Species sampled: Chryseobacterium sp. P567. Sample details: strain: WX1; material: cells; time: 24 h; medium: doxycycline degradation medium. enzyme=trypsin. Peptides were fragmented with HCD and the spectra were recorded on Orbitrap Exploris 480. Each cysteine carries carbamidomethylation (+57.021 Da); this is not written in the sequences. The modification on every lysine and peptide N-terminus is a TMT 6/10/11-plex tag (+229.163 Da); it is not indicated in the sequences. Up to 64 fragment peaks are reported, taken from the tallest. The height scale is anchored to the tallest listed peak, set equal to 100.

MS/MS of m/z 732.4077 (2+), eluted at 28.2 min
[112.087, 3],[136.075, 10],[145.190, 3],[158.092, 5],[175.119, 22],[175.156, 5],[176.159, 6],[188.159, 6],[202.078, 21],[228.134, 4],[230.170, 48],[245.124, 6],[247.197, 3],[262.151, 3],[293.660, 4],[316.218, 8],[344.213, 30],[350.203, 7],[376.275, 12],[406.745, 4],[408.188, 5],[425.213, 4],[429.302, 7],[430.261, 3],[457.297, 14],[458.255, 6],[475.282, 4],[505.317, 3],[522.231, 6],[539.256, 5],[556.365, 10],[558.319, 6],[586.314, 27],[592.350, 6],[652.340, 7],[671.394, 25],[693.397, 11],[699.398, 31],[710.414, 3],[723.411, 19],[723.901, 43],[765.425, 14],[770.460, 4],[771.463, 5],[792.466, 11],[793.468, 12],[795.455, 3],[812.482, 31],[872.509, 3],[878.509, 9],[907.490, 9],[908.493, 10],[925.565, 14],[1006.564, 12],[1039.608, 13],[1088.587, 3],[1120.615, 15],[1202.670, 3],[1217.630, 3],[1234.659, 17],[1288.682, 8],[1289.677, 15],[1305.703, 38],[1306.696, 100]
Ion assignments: {"y(1)": 175.119, "y(2)": 262.151, "y(3)": 425.213, "y(4)": 539.256, "y(5)": 652.340, "y(6)": 765.425, "y(7)": 878.509, "y(8)": 1006.564, "y(9)": 1120.615, "b(1)": 344.213, "b(2)": 458.255, "b(3)": 586.314, "b(4)": 699.398, "b(5)": 812.482, "b(6)": 925.565, "b(7)": 1039.608, "b(8)": 1202.670, "y(1)-NH3": 158.092, "y(2)-NH3": 245.124, "y(3)-NH3": 408.188, "y(4)-NH3": 522.231, "b(5)-NH3": 795.455, "a(1)": 316.218, "a(2)": 430.261, "a(3)": 558.319, "parent-H2O++": 723.411, "parent-NH3++": 723.901, "int(LN)": 228.134, "imm. R-NH3": 112.087, "imm. Y": 136.075, "whole tag": 230.170}
Interpretation: NNQILLNYSR
Estimated probability: 90%
Chemical formula: C61[13C]4H107N18[15N]O19 | Monoisotopic mass: 1462.8095 Da | Mass error: -5.9 ppm | Share of listed intensity explained: 52% | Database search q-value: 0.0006 | Source protein: TonB-dependent receptor (EU348_09535, A0A411DM21) | Position in protein: 585-594 | Measured neutral mass: 1462.801 Da | Stretches of unproven order: none